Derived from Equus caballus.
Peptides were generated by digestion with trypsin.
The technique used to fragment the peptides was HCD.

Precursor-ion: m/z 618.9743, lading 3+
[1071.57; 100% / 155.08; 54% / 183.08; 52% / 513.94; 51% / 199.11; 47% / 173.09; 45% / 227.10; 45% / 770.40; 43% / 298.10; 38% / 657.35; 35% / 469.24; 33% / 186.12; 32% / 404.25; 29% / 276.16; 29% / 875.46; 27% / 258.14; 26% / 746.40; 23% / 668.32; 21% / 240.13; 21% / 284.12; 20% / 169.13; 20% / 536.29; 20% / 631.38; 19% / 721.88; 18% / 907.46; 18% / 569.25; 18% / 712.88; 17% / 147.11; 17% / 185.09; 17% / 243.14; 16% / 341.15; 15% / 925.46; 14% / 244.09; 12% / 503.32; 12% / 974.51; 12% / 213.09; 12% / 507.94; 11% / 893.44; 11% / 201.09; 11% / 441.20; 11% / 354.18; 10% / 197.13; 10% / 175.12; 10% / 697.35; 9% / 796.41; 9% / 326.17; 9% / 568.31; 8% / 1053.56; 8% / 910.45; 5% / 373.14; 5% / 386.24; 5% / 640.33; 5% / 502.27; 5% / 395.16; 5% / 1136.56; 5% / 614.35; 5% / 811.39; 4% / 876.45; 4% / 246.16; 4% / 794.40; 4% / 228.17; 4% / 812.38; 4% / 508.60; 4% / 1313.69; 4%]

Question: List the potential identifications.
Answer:
* EADPEGGKPVEDQVKEK - 0.99

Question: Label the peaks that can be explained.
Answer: {"y_1+": 147.11, "y_2+": 276.16, "y_3+": 404.25, "y_4+": 503.32, "y_5+": 631.38, "y_6+": 746.40, "y_7+": 875.46, "y_8+": 974.51, "y_9+": 1071.57, "y_9++": 536.29, "y_12+": 1313.69, "y_12++": 657.35, "y_13++": 721.88, "y_14++": 770.40, "y_14+++": 513.94, "b_2+": 201.09, "y_2-H2O+": 258.14, "y_3-H2O+": 386.24, "y_5-NH3+": 614.35, "y_9-H2O+": 1053.56, "y_13-H2O++": 712.88, "b_2-H2O+": 183.08, "b_3-H2O+": 298.10, "b_4-H2O+": 395.16, "a_2+": 173.09, "internal PV-CO": 169.13, "internal DP-CO": 185.09, "internal GK": 186.12, "internal PV": 197.13, "internal PE-CO": 199.11, "internal DP": 213.09, "internal PE": 227.10, "internal VK": 228.17, "internal GGK": 243.14, "internal DQ": 244.09, "internal ADP": 284.12, "internal PVE": 326.17, "internal PEGG": 341.15, "internal EDQ": 373.14, "internal PVED": 441.20, "internal PEGGK": 469.24, "internal PVEDQ": 569.25, "internal PVEDQV": 668.32}